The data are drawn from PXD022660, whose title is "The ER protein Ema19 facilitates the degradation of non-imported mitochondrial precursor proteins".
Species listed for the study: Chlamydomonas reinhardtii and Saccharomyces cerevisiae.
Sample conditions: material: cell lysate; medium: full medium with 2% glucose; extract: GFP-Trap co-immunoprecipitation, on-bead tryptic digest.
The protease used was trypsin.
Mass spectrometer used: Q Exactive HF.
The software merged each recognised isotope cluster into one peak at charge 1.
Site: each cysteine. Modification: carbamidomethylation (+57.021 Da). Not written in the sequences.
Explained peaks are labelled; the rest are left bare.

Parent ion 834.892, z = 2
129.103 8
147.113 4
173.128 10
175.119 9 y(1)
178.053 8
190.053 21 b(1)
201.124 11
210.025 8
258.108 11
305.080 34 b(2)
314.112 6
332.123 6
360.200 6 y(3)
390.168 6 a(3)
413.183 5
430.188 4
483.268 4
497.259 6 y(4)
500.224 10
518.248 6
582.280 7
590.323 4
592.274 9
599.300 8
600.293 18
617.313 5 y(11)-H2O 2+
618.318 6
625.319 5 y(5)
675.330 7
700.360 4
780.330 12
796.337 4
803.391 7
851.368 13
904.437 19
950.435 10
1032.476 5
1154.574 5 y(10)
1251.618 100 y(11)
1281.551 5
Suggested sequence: [+42.0106]-M[+15.9949]DIPSSNQIQHGQR, near certain
PTMs: acetylation on the N-terminus and oxidation on M1
Formula: C67H109N23O25S
Theoretical neutral mass: 1667.7686 Da
Share of listed intensity explained: 45%
Bond coverage: 8 of 13
Protein match: Vacuolar cation-transporting ATPase YPK9 (YPK9, Q12697)
Observed mass: 1667.769 Da
Order not fixed by the main ion series: S5-I9, G12-Q13